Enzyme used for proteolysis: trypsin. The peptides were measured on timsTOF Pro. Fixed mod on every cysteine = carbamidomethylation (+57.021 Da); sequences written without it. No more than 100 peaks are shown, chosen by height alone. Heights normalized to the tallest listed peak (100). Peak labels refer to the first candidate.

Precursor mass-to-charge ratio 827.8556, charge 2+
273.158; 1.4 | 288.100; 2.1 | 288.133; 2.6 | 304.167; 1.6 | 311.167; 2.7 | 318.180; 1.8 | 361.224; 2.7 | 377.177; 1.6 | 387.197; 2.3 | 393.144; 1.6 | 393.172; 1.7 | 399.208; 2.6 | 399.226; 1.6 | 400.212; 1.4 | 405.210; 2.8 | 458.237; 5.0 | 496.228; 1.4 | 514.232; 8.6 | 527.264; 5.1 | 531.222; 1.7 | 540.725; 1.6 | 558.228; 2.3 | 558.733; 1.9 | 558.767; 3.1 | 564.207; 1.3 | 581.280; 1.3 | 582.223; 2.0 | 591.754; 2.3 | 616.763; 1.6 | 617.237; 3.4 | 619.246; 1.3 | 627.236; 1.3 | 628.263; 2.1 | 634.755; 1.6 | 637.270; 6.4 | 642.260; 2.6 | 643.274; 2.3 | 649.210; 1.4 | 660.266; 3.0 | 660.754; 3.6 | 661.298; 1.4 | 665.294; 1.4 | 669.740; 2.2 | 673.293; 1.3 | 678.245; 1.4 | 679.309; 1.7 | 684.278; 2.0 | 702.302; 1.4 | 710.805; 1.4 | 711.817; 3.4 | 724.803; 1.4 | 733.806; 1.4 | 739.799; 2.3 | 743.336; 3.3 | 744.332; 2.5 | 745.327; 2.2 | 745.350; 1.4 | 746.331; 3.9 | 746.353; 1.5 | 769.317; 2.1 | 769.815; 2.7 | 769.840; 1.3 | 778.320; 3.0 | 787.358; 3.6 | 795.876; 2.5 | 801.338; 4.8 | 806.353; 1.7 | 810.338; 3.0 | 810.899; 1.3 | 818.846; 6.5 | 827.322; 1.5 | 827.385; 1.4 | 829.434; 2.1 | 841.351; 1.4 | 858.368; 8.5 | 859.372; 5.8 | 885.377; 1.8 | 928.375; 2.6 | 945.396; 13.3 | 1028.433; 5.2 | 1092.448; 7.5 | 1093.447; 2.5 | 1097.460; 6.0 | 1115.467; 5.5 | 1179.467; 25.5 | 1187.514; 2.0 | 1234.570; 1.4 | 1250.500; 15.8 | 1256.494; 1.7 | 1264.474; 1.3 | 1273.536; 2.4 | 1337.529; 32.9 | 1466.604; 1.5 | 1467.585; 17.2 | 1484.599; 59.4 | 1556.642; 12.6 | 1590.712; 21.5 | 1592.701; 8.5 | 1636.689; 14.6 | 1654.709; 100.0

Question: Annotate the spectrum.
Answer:
ion	m/z
b3	318.180
internal-AFSA	377.177
b4-H2O	387.197
internal-SASM(ox)	393.144
internal-FSAS	393.172
y3	399.208
y3 M+1	400.212
b4	405.210
b5-H2O	458.237
y4-H2O	496.228
y4	514.232
y11-NH3 2+	617.237
y5	643.274
y12-H2O 2+	660.266
y12-NH3 2+	660.754
y13-H2O 2+	733.806
y14-H2O 2+	769.317
y14-NH3 2+	769.815
y14 2+	778.320
prec-H2O 2+	818.846
y7	858.368
y7 M+1	859.372
y8-NH3	928.375
y8	945.396
y9-CH4SO	1028.433
y10-CH4SO	1115.467
y10	1179.467
y11	1250.500
b12	1256.494
y12-CH4SO	1273.536
y12	1337.529
y13-H2O	1466.604
y13-NH3	1467.585
y13	1484.599
prec	1654.709

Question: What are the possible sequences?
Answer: VAFSASM(ox)SNTEDSHR, probability 0.99